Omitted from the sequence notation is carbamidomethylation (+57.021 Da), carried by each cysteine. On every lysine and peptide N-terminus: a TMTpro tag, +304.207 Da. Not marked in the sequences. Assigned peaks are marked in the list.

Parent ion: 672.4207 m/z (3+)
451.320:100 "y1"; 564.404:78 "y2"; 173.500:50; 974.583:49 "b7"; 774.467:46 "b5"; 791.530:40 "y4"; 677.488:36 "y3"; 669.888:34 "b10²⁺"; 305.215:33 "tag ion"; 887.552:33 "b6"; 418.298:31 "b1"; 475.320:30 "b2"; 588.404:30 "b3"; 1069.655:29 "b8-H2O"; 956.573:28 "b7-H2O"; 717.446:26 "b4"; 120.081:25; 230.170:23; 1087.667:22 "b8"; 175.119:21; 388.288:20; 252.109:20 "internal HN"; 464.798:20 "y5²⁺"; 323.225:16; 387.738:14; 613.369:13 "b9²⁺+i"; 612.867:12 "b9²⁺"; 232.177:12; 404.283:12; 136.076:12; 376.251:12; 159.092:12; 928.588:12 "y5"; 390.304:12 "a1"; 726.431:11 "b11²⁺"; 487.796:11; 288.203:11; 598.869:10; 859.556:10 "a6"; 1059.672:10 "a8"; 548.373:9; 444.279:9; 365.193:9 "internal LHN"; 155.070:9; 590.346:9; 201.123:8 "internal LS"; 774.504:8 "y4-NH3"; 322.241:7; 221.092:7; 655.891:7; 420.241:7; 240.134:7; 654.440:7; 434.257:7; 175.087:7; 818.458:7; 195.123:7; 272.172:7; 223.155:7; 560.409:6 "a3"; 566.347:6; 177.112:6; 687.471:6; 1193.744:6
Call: LGIEGLSLHNILK
Posterior probability: 0.99
Also possible: n/a
PTMs: only the fixed ones; Formula: C80[13C]14H161N19[15N]4O24; Calculated monoisotopic mass: 2014.2436 Da; Error: -1.6 ppm; Share of listed intensity explained: 66%; Bonds covered: 12 of 12; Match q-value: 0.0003; From protein: UDP-glucose:glycoprotein glucosyltransferase 1 (Uggt1, Q9JLA3); Position in protein: 427-439; Taxon: Rattus norvegicus; Precursor neutral mass: 2014.240 Da; Stretches of unproven order: none

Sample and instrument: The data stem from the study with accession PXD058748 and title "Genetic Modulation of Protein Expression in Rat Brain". Origin (species): Rattus norvegicus. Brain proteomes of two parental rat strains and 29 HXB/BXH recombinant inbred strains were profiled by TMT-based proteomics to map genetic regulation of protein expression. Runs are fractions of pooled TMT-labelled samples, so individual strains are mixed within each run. The sample: material: whole brain. Peptides were produced with trypsin as the protease. How were the spectra acquired? On Orbitrap Fusion, using HCD.